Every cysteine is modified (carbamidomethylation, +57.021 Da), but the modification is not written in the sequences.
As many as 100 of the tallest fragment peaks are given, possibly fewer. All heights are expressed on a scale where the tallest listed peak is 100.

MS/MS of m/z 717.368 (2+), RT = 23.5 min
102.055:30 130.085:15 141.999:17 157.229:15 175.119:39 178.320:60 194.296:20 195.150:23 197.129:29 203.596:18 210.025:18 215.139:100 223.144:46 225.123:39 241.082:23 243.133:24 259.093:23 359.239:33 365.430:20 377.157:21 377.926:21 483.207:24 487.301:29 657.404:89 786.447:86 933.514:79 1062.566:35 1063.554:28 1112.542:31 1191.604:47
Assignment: EIEEFEGLQALR, 99%
Molecular formula: C63H100N16O22
Cleavages seen: 8 of 11
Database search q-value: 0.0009
Protein: Ran GTPase-activating protein 1 (rangap1.L, Q7ZY43)
Protein positions: 44-55
Stretches of unproven order: E1-I2, G7-L8, A10-L11
Peak identities: 215.14 = a2, 657.40 = y6, 786.45 = y7, 933.51 = y8, 1191.60 = y10, 175.12 = y1, 225.12 = b2-H2O, 1062.57 = y9, 359.24 = y3, 102.06 = a1, 487.30 = y4, 243.13 = b2, 483.21 = b4-H2O, 259.09 = internal EE, 241.08 = internal EE-H2O

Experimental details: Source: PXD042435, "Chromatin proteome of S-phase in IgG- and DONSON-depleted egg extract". Sample source (organism): Xenopus laevis. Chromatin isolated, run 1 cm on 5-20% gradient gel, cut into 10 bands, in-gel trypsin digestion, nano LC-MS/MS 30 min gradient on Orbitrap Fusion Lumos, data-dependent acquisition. The sample: material: egg extract replicating chromatin; fraction: band 06. Proteolysis was carried out with trypsin. Measurements were performed with Orbitrap Fusion Lumos as the instrument.